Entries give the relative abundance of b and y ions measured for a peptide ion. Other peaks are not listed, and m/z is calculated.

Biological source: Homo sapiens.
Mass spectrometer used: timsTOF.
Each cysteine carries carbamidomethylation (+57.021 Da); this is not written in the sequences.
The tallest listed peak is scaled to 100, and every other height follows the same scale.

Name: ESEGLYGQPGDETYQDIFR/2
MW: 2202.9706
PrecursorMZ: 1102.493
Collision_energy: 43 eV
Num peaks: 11
322.187 31 y2
516.230 28 b5
550.298 58 y4
678.357 89 y5
679.293 34 b6
736.315 75 b7
864.373 100 b8
942.468 58 y7
1071.510 33 y8
1340.612 36 y11
1525.692 33 y13

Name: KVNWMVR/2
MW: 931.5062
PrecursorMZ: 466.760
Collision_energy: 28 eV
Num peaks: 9
228.171 12 b2
274.187 20 y2
342.214 21 b3
405.228 13 y3
591.307 26 y4
659.333 31 b5
705.350 100 y5
758.402 11 b6
804.419 25 y6

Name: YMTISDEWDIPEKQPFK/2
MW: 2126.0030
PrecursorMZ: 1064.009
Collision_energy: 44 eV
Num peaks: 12
519.293 80 y4
647.388 48 y5
711.302 62 b6
840.344 100 b7
873.483 74 y7
986.567 81 y8
1026.424 67 b8
1101.594 40 y9
1254.535 60 b10
1287.673 38 y10
1416.716 28 y11
1531.743 54 y12

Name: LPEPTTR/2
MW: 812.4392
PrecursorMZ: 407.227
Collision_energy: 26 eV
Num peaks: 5
437.239 34 b4
474.267 100 y4
538.287 38 b5
603.310 65 y5
700.362 31 y6

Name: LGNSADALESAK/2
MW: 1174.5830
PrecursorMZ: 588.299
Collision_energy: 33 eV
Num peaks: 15
285.156 47 b3
305.182 46 y3
372.188 68 b4
434.225 69 y4
443.225 25 b5
547.309 54 y5
618.346 67 y6
629.289 78 b7
733.373 79 y7
804.410 69 y8
871.416 16 b9
891.442 100 y9
1005.485 40 y10
1029.485 33 b11
1062.506 73 y11

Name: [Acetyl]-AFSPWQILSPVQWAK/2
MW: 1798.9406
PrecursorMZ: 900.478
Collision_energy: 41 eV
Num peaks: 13
261.123 19 b2
404.229 41 y3
445.208 33 b4
532.288 49 y4
631.287 18 b5
728.409 100 y6
759.346 34 b6
815.441 53 y7
872.430 18 b7
928.525 41 y8
1041.609 23 y9
1072.546 18 b9
1169.668 27 y10

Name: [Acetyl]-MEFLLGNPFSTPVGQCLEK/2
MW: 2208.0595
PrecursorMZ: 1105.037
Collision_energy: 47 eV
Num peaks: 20
303.101 26 b2
450.169 43 b3
549.270 25 y4
563.253 100 b4
676.337 12 b5
677.329 31 y5
733.359 41 b6
734.350 32 y6
847.402 36 b7
930.471 39 y8
944.455 19 b8
1031.519 25 y9
1091.523 16 b9
1118.551 28 y10
1178.555 13 b10
1265.620 8 y11
1362.672 31 y12
1476.715 17 y13
1532.745 17 b14
1533.737 20 y14